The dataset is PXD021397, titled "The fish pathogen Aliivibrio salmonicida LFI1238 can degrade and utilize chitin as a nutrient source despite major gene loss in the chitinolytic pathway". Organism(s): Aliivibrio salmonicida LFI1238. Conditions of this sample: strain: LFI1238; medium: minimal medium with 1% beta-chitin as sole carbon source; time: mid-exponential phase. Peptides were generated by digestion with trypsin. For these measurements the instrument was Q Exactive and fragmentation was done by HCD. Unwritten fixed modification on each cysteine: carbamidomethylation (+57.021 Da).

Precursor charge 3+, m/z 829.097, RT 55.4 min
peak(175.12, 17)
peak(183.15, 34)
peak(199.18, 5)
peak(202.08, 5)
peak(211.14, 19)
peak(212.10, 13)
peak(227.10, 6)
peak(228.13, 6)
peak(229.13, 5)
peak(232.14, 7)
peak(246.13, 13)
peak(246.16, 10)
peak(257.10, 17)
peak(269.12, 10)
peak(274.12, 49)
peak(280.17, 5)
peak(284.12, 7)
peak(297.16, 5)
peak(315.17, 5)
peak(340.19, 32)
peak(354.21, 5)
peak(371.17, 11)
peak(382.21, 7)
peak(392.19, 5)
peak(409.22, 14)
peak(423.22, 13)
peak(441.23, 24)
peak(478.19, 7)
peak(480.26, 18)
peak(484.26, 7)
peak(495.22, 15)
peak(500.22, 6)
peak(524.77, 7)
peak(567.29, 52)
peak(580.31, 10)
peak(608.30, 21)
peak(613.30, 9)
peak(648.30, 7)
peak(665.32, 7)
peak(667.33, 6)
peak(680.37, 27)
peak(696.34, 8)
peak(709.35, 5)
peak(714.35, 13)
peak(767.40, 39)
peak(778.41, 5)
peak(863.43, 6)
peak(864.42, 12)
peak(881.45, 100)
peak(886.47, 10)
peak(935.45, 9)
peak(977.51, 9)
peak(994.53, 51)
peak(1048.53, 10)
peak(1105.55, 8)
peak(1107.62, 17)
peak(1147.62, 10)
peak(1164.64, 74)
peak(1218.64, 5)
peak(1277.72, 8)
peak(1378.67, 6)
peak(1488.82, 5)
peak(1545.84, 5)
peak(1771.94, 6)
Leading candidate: LCPIETPEGPNIGLINSLSAYAR, probability 0.99
Elemental formula: C109H177N29O35S
Calculated monoisotopic mass: 2484.2683 Da
Cleavages seen: 19 of 22
Taxon: Aliivibrio salmonicida
Neutral mass: 2484.269 Da
Order not fixed by the main ion series: L1-C2, P7-E8, P10-N11
Fragment annotation:
peak(175.12, 17) <y1>
peak(183.15, 34) <int PI-CO>
peak(199.18, 5) <?>
peak(202.08, 5) <int NS>
peak(211.14, 19) <int PI>
peak(212.10, 13) <int PN>
peak(227.10, 6) <int PE>
peak(228.13, 6) <int NI>
peak(229.13, 5) <y2-NH3>
peak(232.14, 7) <?>
peak(246.13, 13) <a2>
peak(246.16, 10) <y2>
peak(257.10, 17) <?>
peak(269.12, 10) <int GPN>
peak(274.12, 49) <b2>
peak(280.17, 5) <?>
peak(284.12, 7) <int PEG>
peak(297.16, 5) <int INS-H2O>
peak(315.17, 5) <int INS>
peak(340.19, 32) <int PIE>
peak(354.21, 5) <?>
peak(371.17, 11) <b3>
peak(382.21, 7) <int GPNI>
peak(392.19, 5) <y3-NH3>
peak(409.22, 14) <y3>
peak(423.22, 13) <?>
peak(441.23, 24) <int PIET>
peak(478.19, 7) <?>
peak(480.26, 18) <y4>
peak(484.26, 7) <b4>
peak(495.22, 15) <int PEGPN>
peak(500.22, 6) <int CPIE>
peak(524.77, 7) <?>
peak(567.29, 52) <y5>
peak(580.31, 10) <?>
peak(608.30, 21) <int PEGPNI>
peak(613.30, 9) <b5>
peak(648.30, 7) <?>
peak(665.32, 7) <?>
peak(667.33, 6) <int PIETPE>
peak(680.37, 27) <y6>
peak(696.34, 8) <b6-H2O>
peak(709.35, 5) <?>
peak(714.35, 13) <b6>
peak(767.40, 39) <y7>
peak(778.41, 5) <?>
peak(863.43, 6) <y8-H2O>
peak(864.42, 12) <y8-NH3>
peak(881.45, 100) <y8>
peak(886.47, 10) <y17²⁺>
peak(935.45, 9) <?>
peak(977.51, 9) <y9-NH3>
peak(994.53, 51) <y9>
peak(1048.53, 10) <?>
peak(1105.55, 8) <?>
peak(1107.62, 17) <y10>
peak(1147.62, 10) <y11-NH3>
peak(1164.64, 74) <y11>
peak(1218.64, 5) <?>
peak(1277.72, 8) <y12>
peak(1378.67, 6) <b13>
peak(1488.82, 5) <y14>
peak(1545.84, 5) <y15>
peak(1771.94, 6) <y17>